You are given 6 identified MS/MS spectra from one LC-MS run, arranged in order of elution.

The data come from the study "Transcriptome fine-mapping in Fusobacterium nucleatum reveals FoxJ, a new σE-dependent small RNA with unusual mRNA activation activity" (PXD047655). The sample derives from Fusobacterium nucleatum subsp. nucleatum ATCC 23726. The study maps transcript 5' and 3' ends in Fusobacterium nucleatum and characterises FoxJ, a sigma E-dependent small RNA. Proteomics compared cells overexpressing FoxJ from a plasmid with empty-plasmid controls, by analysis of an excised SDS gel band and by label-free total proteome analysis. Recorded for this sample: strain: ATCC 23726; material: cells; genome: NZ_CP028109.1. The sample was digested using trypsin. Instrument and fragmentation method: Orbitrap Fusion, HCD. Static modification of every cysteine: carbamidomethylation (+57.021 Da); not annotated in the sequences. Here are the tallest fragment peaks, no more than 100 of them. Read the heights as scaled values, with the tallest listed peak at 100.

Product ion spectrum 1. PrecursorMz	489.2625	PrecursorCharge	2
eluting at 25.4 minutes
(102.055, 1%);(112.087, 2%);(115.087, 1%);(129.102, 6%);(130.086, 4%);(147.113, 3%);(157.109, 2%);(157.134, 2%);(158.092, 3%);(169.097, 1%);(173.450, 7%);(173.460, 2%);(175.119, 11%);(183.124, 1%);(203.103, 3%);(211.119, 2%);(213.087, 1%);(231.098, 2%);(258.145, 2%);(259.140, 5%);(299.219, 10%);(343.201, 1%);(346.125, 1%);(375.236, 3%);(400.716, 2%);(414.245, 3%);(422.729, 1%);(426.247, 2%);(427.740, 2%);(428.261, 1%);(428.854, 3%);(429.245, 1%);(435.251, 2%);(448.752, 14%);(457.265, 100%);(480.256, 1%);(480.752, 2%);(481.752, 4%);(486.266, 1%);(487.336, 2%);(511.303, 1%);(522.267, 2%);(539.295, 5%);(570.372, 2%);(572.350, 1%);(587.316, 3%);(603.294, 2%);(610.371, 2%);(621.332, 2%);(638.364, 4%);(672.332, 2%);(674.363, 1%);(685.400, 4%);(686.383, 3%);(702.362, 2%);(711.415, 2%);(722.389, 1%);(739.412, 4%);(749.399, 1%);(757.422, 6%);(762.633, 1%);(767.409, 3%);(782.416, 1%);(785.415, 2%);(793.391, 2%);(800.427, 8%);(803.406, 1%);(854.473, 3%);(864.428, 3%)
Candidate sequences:
#1 RAVM[+15.9949]EVTR, probability 90%
Mods: oxidation on M4
Chemical formula: C39H72N14O13S
Cleavages seen: 3 of 7
Species: Fusobacterium nucleatum
Assignments:
Imm-E	102.055
Imm-R-NH3	112.087
y1-H2O	157.109
y1-NH3	158.092
y1	175.119
b2-NH3	211.119
y2-NH3	259.140
a3	299.219
y3	375.236
p-CH4SO 2+	457.265
p-H2O 2+	480.256
p-NH3 2+	480.752
y4-H2O	486.266
b5-CH4SO	539.295
y5-CH4SO	587.316
b5	603.294
b6-CH4SO	638.364
a6	674.363
y6-CH4SO	686.383
b6	702.362
b7-CH4SO	739.412
y7-CH4SO	757.422
b7	803.406

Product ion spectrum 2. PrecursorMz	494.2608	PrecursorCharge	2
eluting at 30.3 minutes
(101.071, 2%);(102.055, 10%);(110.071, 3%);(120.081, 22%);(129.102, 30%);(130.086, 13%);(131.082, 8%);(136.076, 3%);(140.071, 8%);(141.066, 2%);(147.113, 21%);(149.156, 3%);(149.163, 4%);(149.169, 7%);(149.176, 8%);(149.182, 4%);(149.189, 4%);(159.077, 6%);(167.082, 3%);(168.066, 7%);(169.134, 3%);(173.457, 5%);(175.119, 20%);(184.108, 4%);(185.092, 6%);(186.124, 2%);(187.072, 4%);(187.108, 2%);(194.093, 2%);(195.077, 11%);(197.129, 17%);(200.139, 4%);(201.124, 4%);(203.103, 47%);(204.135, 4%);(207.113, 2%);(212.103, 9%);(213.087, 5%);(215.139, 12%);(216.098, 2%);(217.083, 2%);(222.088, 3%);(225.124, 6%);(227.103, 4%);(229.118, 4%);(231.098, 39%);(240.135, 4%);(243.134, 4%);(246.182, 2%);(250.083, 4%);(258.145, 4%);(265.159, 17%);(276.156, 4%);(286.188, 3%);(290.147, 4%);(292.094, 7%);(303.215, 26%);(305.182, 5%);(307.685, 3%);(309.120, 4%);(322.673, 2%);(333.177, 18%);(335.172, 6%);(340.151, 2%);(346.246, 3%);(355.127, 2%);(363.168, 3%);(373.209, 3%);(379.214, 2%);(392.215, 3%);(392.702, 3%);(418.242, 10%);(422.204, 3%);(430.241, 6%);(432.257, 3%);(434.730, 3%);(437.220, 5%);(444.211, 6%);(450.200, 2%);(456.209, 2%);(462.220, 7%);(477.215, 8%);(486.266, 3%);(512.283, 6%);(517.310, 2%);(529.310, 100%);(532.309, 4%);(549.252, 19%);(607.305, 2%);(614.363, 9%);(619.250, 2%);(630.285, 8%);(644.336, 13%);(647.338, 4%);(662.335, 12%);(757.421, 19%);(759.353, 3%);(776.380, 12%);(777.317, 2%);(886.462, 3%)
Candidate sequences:
#1 TELDPEKR, probability 99%
Mods: none
Chemical formula: C41H70N12O16
Cleavages seen: 7 of 7
Species: Fusobacterium nucleatum
Assignments:
Imm-E	102.055
y1	175.119
a2	203.103
b2-H2O	213.087
b2	231.098
y4 2+	265.159
y2-NH3	286.188
y2	303.215
y5 2+	322.673
y6 2+	379.214
y3	432.257
y7-H2O 2+	434.730
y4-NH3	512.283
y4	529.310
y5	644.336
y6	757.421
y7	886.462
Likely also present: NPNLSEGEK (2+, m/z 494.24): y1 147.113, b2 212.103, y2 276.156, y3 333.177, y4 462.220, y5 549.252, y6 662.335, y7 776.380

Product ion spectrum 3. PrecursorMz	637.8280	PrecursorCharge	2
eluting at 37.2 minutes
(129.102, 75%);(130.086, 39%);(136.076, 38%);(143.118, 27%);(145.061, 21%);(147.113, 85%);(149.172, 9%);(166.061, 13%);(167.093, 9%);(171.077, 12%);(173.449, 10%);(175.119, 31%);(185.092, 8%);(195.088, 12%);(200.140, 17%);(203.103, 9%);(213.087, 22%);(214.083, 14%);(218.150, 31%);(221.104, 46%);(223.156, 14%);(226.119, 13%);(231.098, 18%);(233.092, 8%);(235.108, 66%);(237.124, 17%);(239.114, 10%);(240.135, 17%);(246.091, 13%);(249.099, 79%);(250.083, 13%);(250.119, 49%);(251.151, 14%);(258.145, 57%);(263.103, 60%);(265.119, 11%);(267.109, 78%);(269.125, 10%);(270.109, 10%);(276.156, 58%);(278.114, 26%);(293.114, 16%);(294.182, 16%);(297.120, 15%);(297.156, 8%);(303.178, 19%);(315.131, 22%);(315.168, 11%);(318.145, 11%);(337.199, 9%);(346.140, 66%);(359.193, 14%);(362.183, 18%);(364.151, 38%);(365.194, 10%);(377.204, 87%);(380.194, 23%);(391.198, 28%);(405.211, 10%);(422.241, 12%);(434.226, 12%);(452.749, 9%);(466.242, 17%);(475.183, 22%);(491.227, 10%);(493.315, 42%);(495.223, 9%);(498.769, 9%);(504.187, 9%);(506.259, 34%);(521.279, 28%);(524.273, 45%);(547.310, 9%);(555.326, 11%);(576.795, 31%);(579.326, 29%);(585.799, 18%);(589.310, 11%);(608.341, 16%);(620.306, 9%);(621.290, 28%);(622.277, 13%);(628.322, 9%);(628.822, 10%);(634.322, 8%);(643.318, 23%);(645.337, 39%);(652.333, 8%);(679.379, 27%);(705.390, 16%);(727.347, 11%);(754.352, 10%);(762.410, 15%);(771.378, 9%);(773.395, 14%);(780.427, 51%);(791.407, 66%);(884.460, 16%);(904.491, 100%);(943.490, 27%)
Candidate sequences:
#1 NYLIQHSAGSGK, probability 99%
Mods: none
Chemical formula: C55H87N17O18
Cleavages seen: 6 of 11
Species: Fusobacterium nucleatum
Assignments:
y1-H2O	129.102
y1-NH3	130.086
Imm-Y	136.076
y1	147.113
a2	250.119
b2	278.114
b3	391.198
y6	506.259
p-H2O 2+	628.822
y7	643.318
y8-NH3	754.352
y8	771.378
y9	884.460

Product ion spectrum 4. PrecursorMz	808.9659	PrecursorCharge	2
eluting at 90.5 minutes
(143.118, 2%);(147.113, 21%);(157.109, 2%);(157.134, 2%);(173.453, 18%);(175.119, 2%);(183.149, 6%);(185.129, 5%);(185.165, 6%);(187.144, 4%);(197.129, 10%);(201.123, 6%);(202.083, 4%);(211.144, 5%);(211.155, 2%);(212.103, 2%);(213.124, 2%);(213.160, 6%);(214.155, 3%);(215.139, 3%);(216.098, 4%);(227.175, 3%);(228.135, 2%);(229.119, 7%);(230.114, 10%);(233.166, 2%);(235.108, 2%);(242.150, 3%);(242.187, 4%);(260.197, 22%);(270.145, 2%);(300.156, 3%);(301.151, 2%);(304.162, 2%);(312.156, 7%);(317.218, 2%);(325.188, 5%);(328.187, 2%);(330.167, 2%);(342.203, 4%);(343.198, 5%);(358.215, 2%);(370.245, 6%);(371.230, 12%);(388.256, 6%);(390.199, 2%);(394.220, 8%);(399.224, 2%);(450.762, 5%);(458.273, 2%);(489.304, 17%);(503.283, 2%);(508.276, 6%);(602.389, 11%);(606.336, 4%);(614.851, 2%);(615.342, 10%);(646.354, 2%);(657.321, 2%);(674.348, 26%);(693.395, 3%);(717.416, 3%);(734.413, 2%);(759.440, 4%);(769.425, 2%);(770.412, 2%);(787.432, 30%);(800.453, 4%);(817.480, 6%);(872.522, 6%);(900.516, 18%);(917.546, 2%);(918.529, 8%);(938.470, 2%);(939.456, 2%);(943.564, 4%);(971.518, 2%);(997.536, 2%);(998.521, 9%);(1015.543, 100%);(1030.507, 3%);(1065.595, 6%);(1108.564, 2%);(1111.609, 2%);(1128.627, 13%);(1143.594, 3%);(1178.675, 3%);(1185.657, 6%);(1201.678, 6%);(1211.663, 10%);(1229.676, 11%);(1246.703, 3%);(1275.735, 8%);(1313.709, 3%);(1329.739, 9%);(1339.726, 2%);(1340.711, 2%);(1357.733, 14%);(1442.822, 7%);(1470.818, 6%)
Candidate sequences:
#1 RVTTSELLDITQLK, probability 99%
Mods: none
Chemical formula: C70H125N19O24
Cleavages seen: 9 of 13
Species: Fusobacterium nucleatum
Assignments:
y1	147.113
int(IT-CO)	187.144
int(IT-H2O)	197.129
int(VT)	201.123
int(TQ-H2O)	212.103
int(QL-CO)	214.155
int(IT)	215.139
int(LL)	227.175
int(LD)	229.119
int(TQ)	230.114
int(QL)	242.150
y2-H2O	242.187
y2	260.197
int(SEL-H2O)	312.156
int(ITQ-H2O)	325.188
int(SEL)	330.167
int(LLD)	342.203
int(ITQ)	343.198
y3-H2O	370.245
y3-NH3	371.230
y3	388.256
b7 2+	394.220
b8 2+	450.762
b4	458.273
y4	489.304
b9 2+	508.276
y5	602.389
b11-H2O 2+	606.336
b11 2+	615.342
a6	646.354
b6-NH3	657.321
b6	674.348
y6	717.416
a7	759.440
b7-H2O	769.425
b7-NH3	770.412
b7	787.432
p-NH3 2+	800.453
a8	872.522
b8	900.516
b9-H2O	997.536
b9-NH3	998.521
b9	1015.543
b10-NH3	1111.609
b10	1128.627
a11	1201.678
b11-H2O	1211.663
b11	1229.676
a12	1329.739
b12-H2O	1339.726
b12-NH3	1340.711
b12	1357.733
y13-H2O	1442.822
b13	1470.818

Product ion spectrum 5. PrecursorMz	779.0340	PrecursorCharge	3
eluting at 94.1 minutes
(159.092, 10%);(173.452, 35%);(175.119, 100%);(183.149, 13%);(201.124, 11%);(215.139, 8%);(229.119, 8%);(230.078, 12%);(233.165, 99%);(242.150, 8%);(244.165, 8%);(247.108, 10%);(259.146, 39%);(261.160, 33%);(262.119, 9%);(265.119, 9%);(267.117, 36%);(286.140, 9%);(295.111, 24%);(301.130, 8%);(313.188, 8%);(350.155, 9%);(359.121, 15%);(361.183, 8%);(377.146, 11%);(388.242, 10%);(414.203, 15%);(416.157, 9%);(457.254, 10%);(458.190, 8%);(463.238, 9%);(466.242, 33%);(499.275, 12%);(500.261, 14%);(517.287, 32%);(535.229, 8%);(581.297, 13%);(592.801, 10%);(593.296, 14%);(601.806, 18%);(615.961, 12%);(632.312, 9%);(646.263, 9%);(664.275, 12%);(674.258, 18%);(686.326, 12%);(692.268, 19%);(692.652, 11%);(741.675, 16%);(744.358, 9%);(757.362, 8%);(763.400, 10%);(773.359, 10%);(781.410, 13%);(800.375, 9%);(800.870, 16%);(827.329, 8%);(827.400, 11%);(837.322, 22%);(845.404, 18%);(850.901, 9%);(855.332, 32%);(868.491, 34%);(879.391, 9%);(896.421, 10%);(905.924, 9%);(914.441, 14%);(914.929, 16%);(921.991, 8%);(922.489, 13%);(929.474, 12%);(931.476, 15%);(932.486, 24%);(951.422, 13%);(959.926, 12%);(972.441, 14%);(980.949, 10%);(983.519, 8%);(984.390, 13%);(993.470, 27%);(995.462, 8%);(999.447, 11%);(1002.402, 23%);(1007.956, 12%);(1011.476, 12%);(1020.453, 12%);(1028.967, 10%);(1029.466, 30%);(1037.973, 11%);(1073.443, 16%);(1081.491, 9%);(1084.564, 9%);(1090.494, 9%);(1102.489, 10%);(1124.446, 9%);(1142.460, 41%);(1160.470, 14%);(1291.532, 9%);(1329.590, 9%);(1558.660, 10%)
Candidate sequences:
#1 LFNDEVNWDRDWLDEGRR, probability 90%
Mods: none
Chemical formula: C102H147N31O33
Cleavages seen: 8 of 17
Species: Fusobacterium nucleatum
Assignments:
Imm-W	159.092
y1	175.119
a2	233.165
y4 2+	259.146
b2	261.160
int(NDE)	359.121
int(FND)	377.146
y3	388.242
int(NWD)	416.157
int(NDEV)	458.190
y7 2+	466.242
y4-H2O	499.275
y4-NH3	500.261
y4	517.287
y9-H2O 2+	592.801
y9-NH3 2+	593.296
y9 2+	601.806
y5	632.312
p-NH3 3+	773.359
y12-H2O 2+	800.375
y12-NH3 2+	800.870
y7-NH3	914.441
y14-NH3 2+	914.929
y7	931.476
y15-NH3 2+	972.441
y15 2+	980.949
y16-H2O 2+	1028.967
y16 2+	1037.973

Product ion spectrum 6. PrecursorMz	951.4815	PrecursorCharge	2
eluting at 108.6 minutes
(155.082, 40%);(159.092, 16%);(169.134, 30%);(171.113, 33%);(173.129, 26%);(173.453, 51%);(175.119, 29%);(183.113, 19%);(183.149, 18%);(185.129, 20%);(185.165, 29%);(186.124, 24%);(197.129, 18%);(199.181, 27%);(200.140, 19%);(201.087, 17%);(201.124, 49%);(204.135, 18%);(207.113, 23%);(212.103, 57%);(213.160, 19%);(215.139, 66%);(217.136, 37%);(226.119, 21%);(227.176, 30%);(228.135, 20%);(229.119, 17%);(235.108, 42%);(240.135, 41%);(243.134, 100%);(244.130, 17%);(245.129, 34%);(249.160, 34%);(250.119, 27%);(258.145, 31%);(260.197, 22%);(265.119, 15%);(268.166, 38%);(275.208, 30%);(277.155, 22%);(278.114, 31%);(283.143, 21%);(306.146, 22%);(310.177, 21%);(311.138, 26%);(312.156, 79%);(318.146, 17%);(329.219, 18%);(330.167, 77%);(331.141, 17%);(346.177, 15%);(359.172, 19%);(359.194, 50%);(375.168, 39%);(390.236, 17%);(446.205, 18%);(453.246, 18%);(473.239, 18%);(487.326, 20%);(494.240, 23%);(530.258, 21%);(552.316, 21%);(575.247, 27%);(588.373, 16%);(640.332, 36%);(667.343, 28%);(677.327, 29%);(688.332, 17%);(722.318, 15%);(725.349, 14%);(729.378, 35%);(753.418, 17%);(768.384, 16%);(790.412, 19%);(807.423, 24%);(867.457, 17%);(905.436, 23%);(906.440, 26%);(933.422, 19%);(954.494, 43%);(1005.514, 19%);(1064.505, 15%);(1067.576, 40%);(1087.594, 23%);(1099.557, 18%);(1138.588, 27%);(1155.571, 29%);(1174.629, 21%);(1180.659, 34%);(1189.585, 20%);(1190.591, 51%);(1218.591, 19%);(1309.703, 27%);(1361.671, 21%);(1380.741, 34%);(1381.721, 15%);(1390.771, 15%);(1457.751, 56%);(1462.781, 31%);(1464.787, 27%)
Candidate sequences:
#1 FPNYAEILSNISYDKK, probability 90%
Mods: none
Chemical formula: C88H132N20O27
Cleavages seen: 12 of 15
Species: Fusobacterium nucleatum
Assignments:
a2	217.136
b2	245.129
y2	275.208
b3	359.172
y3	390.236
y5	640.332
b6	722.318
y6	753.418
y7	867.457
y8	954.494
y9	1067.576
y10	1180.659
y11	1309.703
y12	1380.741
Likely also present: LESLPGIGQVDIFGNPDK (2+, m/z 950.00): b2 243.134, b3 330.167, y3 359.194, y4 473.239, y5 530.258, y6 677.327, y7 790.412, y8 905.436, y11 1189.585